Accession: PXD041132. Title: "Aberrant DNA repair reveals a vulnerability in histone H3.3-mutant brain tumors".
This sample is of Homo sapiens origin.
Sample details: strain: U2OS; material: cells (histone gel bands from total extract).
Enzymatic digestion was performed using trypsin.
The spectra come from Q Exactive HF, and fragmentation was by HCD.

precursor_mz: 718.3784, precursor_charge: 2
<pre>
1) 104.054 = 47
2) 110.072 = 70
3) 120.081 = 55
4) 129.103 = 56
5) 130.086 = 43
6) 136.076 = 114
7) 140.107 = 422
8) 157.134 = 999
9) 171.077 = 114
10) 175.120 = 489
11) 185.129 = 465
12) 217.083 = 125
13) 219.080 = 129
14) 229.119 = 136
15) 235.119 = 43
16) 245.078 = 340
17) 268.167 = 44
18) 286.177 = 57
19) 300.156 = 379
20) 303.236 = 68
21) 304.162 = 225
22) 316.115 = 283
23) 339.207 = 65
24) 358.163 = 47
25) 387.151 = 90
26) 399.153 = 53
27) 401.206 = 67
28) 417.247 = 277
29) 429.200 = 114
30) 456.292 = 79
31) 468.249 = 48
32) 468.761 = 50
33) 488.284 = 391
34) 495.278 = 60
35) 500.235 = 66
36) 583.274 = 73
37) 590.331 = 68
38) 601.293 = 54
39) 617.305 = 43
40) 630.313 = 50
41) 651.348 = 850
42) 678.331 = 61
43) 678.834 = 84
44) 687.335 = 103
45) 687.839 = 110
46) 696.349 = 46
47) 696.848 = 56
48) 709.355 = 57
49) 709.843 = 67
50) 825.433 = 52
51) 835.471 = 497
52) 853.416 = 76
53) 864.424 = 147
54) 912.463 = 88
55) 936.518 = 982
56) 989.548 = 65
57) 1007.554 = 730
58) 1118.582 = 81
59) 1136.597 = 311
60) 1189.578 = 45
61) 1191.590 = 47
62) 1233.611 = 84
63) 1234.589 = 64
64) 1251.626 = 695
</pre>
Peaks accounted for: 175.120 y1 +R; 304.162 y2 +E; 417.247 y3 +L; 488.284 y4 +A; 651.348 y5 +Y; 835.471 y6 +K[Propionyl]; 936.518 y7 +T; 468.761 y7++; 1007.554 y8 +A; 1136.597 y9 +E; 1251.626 y10 +D; 185.129 b2 +AL; 300.156 b3 +D; 429.200 b4 +E; 500.235 b5 +A; 989.548 y8-H2O; 495.278 y8-H2O++; 1118.582 y9-H2O; 1233.611 y10-H2O; 1234.589 y10-NH3; 617.305 y10-H2O++; 583.274 b6-H2O; 157.134 a2; 401.206 a4; 217.083 internal-DE-CO; 229.119 internal-LD; 245.078 internal-DE; 268.167 internal-TK[Propionyl]-H2O; 286.177 internal-TK[Propionyl]; 316.115 internal-DEA; 358.163 internal-LDE; 136.076 imm. Y
Peptide: ALDEATK[Propionyl]YALER - fairly high
Molecular formula: C63H102N16O22 | Theoretical neutral mass: 1434.7355 Da | Intensity explained: 78% | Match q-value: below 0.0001 | Protein match: Medium-chain specific acyl-CoA dehydrogenase, mitochondrial (ACADM, P11310) | Organism: Homo sapiens | Stretches of unproven order: A1-L2